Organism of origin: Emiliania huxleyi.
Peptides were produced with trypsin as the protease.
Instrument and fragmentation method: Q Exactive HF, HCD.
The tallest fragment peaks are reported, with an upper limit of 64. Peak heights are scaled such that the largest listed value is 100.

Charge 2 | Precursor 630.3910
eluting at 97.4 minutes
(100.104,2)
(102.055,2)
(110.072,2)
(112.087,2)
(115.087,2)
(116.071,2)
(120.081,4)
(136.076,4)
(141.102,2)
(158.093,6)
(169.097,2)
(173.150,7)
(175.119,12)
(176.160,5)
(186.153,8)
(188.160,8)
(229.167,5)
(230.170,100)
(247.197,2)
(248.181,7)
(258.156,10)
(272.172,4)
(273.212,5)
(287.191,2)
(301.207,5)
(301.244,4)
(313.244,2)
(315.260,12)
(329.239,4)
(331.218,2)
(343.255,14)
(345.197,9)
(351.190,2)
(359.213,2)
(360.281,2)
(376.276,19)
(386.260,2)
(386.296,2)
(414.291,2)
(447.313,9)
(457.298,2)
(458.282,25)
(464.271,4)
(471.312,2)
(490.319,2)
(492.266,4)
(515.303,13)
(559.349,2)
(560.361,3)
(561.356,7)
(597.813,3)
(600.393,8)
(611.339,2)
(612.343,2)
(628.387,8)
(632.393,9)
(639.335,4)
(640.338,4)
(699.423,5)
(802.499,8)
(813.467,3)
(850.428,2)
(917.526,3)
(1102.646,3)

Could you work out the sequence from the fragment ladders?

Precursor neutral mass is 1258.767 Da (m/z 630.3910, charge state 2+).

y series from the C-terminal end, starting value H2O + H+ (19.018):
y1 376.276: +357.258 = K(+229.16)
y2 447.313: +71.037 = A
y3 561.356: +114.043 = N
y4 632.393: +71.037 = A
y6 802.499: +170.106 = a gap consistent with A + V, or G + L/I
y7 917.526: +115.027 = D
Gap from the last y ion to MH+: 342.25 = L/I with the terminal +229.16

From a start of one proton (1.007), the b ions read from the N-terminal end:
b1 343.255: +342.248 = L/I with the terminal +229.16
b2 458.282: +115.027 = D
b3 515.303: +57.021 = G
b4 628.387: +113.084 = L/I
b5 699.423: +71.036 = A
b6 813.467: +114.044 = N
How far from the last b ion to MH+ minus water? 428.30 = a gap consistent with A + K(+229.16)

The matching peptide is (tmt)-LDGIANAK(tmt); 1258.765 Da is its calculated mass. The mass differences alone cannot distinguish L from I.

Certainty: 99%
Annotation:
* 230.170 = tag ion
* 315.260 = a1
* 343.255 = b1
* 376.276 = y1
* 447.313 = y2
* 458.282 = b2
* 515.303 = b3
* 561.356 = y3
* 600.393 = a4
* 628.387 = b4
* 632.393 = y4
* 699.423 = b5
* 802.499 = y6
* 813.467 = b6
* 917.526 = y7